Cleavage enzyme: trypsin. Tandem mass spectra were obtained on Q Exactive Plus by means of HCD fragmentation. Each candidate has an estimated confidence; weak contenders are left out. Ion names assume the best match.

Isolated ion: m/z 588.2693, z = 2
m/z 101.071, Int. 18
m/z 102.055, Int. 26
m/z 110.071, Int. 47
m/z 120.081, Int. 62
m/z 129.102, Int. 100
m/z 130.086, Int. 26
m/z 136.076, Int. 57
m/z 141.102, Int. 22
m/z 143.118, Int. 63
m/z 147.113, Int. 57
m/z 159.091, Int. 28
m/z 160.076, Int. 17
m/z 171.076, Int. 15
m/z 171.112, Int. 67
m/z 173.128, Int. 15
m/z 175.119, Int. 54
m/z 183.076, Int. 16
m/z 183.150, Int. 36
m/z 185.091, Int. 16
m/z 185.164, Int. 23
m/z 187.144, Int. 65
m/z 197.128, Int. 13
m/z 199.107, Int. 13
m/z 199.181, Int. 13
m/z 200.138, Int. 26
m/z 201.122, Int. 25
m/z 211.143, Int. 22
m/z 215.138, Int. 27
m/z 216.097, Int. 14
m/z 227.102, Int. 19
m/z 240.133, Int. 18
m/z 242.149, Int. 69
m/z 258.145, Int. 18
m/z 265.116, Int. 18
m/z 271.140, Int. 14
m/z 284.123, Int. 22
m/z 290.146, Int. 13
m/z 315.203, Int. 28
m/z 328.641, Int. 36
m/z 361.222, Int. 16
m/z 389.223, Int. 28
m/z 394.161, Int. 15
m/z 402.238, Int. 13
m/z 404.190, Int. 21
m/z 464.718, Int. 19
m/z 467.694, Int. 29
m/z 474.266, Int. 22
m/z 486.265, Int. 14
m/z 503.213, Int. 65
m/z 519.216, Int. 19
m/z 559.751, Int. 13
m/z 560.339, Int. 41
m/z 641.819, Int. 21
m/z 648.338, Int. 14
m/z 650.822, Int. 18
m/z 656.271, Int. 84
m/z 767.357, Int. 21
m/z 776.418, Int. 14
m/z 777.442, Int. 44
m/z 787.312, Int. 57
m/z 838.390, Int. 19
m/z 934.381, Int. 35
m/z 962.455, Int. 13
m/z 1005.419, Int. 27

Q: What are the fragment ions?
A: 110.071 imm(H); 120.081 imm(F); 143.118 a2; 171.112 b2; 175.119 y1; 242.149 b3; 290.146 y2; 328.641 y5²⁺; 394.161 y6²⁺; 404.190 y3; 467.694 y7²⁺; 503.213 y8²⁺; 519.216 y4; 559.751 y9²⁺; 656.271 y5; 787.312 y6; 934.381 y7; 1005.419 y8

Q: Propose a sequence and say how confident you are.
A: GLAFMHDNDR
Posterior probability: 99%
Alternatives: none

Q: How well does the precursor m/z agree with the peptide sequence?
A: The m/z calculates to 588.2667, so the error is +4.3 ppm.

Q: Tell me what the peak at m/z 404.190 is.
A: The peak at m/z 404.190 comes from y3, that is, the last 3 residues (NDR), charge 1+.

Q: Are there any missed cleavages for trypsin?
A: Missed sites: 0.